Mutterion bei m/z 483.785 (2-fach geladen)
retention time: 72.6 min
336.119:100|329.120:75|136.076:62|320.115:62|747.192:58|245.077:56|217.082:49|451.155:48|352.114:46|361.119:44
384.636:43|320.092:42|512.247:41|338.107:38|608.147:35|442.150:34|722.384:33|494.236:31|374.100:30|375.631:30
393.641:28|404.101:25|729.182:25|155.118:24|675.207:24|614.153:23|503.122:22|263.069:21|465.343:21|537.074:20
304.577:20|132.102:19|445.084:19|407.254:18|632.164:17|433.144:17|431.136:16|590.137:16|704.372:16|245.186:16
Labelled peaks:
  132.102 y1 +L
  245.186 y2 +L
  512.247 b5
  722.384 b7 +PL
  494.236 b5-18
  704.372 b7-18
Rank 1: SHTSVPLLL (fairly high, 90%)
Mods: none
Calculated mass: 965.5546 Da
Intensity explained: 11%
Bond coverage: 3 of 8
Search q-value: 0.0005
Neutral mass: 965.555 Da
Residues the ladder does not order: S1-V5, P6-L7

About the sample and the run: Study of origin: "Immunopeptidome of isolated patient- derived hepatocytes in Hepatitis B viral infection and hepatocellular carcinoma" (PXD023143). This one is from Homo sapiens. Sample details: extract: HLA-I bound peptides (immunoprecipitation). There was no protease digestion in this experiment. Fragmentation by HCD; spectra measured on Orbitrap Fusion Lumos.